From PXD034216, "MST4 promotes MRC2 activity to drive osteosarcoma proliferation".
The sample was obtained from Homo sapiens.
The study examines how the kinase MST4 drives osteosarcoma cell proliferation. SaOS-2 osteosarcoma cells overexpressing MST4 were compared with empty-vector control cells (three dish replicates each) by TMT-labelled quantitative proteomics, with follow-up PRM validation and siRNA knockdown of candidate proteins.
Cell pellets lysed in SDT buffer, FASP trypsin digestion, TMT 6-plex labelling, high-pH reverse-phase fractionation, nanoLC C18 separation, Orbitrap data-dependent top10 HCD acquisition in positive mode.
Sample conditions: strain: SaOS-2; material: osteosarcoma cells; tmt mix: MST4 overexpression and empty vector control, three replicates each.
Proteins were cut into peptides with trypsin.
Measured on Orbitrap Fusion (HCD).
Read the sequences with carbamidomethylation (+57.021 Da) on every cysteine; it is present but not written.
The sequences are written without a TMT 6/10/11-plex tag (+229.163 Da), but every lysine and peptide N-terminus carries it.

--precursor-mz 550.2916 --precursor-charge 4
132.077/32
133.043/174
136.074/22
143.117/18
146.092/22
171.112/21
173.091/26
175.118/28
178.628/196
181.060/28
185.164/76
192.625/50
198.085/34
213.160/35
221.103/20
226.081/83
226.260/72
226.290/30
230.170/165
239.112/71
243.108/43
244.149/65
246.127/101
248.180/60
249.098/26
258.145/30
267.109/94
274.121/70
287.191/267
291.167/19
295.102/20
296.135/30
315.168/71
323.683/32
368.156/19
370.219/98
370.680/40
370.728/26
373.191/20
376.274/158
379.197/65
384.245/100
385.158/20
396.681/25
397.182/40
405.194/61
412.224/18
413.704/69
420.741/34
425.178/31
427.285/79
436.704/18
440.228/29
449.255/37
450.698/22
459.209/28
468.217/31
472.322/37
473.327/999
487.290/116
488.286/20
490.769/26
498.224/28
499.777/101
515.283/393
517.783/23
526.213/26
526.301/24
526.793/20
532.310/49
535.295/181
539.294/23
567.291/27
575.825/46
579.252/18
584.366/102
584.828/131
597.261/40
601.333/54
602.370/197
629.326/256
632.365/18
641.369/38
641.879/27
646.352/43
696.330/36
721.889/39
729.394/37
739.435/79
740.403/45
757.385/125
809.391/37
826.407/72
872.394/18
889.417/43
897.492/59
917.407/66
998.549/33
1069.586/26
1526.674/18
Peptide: GPMNQCLVATGTHEPK
Estimated confidence: 0.99
PTMs: only the fixed ones; Monoisotopic mass: 2197.1389 Da; Precursor mass error: -0.7 ppm; Share of listed intensity explained: 69%; Backbone bonds with an ion: 15 of 15; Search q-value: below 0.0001; From protein: Urokinase plasminogen activator surface receptor (PLAUR, Q03405); Organism: Homo sapiens
Identified fragments:
* 473.327 = y2
* 515.283 = b3
* 287.191 = b1
* 629.326 = b4
* 602.370 = y3
* 535.295 = y8++
* 133.043 = Imm-C(cam)
* 230.170 = tag ion
* 376.274 = y1
* 584.828 = y9++
* 757.385 = b5
* 487.290 = a3
* 246.127 = int(CL-CO)
* 499.777 = y7++
* 384.245 = b2
* 370.219 = y4++
* 267.109 = int(HE)
* 739.435 = y4
* 185.164 = int(LV-CO)
* 239.112 = int(TH)
* 274.121 = int(CL)
* 917.407 = b6
* 897.492 = y6
* 601.333 = a4
* 575.825 = y9-H2O++
* 243.108 = int(NQ)
* 889.417 = a6
* 397.182 = int(TGTH)
* 641.369 = y10++
* 729.394 = a5
* 449.255 = y6++
* 213.160 = int(LV)
* 420.741 = y5++
* 998.549 = y7
* 425.178 = int(GTHE)
* 296.135 = int(GTH)
* 490.769 = y7-H2O++
* 1069.586 = y8
* 173.091 = int(AT)
* 249.098 = int(HE-H2O)
* 171.112 = int(VA)
* 221.103 = int(TH-H2O)
* 373.191 = int(CLV)
* 368.156 = int(THE)
* 412.224 = y5-NH3++
* 143.117 = int(VA-CO)
* 632.365 = y10-H2O++